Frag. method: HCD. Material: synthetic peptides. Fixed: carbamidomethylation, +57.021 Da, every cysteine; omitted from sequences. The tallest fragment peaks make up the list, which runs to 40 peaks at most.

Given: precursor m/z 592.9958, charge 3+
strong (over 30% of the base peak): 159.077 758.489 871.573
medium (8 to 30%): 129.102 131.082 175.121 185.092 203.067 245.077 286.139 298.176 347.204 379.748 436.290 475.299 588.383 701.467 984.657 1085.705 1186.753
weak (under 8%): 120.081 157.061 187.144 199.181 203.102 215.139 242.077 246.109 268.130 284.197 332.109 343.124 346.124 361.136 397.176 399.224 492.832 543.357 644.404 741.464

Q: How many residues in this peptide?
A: It contains 17 residues.

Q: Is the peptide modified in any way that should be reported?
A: None to report.

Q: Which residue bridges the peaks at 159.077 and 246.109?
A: With a residue mass of 87.032, serine (S) matches the gap of 87.032.

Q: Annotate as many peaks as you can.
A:
ion	m/z
y1	175.121
y3	347.204
y4	475.299
y5	588.383
y6	701.467
y7	758.489
y7++	379.748
y8	871.573
y8++	436.290
y9	984.657
y9++	492.832
y10	1085.705
y10++	543.357
y11	1186.753
y12++	644.404
b2	159.077
b3	246.109
b4	361.136
y7-NH3	741.464
b4-H2O	343.124
a2	131.082
int TT-H2O	185.092
int TL-CO	187.144
int SD	203.067
int TT	203.102
int TL	215.139
int DE	245.077
int LIG	284.197
int SDE	332.109
int DET	346.124

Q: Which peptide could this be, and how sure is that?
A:
1. TGSDETTTLIGLLKTAR 0.99

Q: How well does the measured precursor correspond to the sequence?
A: The calculated value is m/z 592.9949, and the resulting error is +1.5 ppm.